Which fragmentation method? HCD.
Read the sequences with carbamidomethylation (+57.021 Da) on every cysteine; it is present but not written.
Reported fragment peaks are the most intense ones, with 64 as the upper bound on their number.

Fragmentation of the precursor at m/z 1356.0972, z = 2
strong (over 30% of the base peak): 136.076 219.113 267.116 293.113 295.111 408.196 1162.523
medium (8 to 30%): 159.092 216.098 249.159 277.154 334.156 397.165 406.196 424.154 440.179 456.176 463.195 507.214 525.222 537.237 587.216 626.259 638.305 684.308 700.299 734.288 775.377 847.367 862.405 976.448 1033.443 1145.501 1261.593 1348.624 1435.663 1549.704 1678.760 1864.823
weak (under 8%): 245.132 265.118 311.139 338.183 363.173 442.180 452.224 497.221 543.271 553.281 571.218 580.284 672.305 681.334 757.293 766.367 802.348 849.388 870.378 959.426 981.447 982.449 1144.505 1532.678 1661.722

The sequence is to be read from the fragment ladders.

Neutral precursor mass: 2710.180 Da, from m/z 1356.0972 at charge 2+.

Beginning at water plus a proton (19.018), read the y ions from the C-terminus:
y? 397.165: +378.147 = unidentified residues
y? 525.222: +128.057 = Q
y? 638.305: +113.083 = L/I
y? 775.377: +137.072 = H
y? 862.405: +87.028 = S
y? 976.448: +114.043 = N
y? 1162.523: +186.075 = W
y? 1261.593: +99.070 = V
y? 1348.624: +87.031 = S
y? 1435.663: +87.039 = S
y? 1549.704: +114.041 = N
y? 1678.760: +129.056 = E
y? 1864.823: +186.063 = W
What remains between the final y ion and the whole peptide (MH+)? 846.36 = unidentified residues

Beginning at a proton (1.007), read the b ions from the N-terminus:
b2 295.111: +294.104 = possibly F + M(+15.99), or M + Y
b3 408.196: +113.085 = L/I
b5 700.299: +292.103 = possibly E + Y
b6 847.367: +147.068 = F
b7 1033.443: +186.076 = W

Combined: <gap 294.104>L<gap 292.103>FWENSSVWNSHLQ<gap 378.147>. These steps give only the mass of each gap. L = Leu or Ile.

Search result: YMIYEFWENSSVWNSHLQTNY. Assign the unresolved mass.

- YM: calculated 294.104, observed 294.104
- YE: calculated 292.106, observed 292.103
- TNY: calculated 378.154, observed 378.147
Total: 2710.180 Da calculated, 2710.180 Da from the precursor.

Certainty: 0.98
Ions assigned:
imm Y	136.076
imm W	159.092
internal-TN	216.098
internal-MI	245.132
internal-IY-CO	249.159
internal-YE-CO	265.118
a2	267.116
internal-IY	277.154
internal-YE	293.113
b2	295.111
internal-FW	334.156
internal-SHL	338.183
y3	397.165
internal-IYE	406.196
b3	408.196
internal-YEF	440.179
internal-NSHL	452.224
internal-EFW	463.195
y4-H2O	507.214
y4	525.222
internal-MIYE	537.237
internal-YEFW	626.259
y5	638.305
a5	672.305
b5	700.299
y6	775.377
b6	847.367
y7	862.405
y8-NH3	959.426
y8	976.448
b7	1033.443
y9-H2O	1144.505
y9-NH3	1145.501
y9	1162.523
y10	1261.593
y11	1348.624
y12	1435.663
y13-NH3	1532.678
y13	1549.704
y14-NH3	1661.722
y14	1678.760
y15	1864.823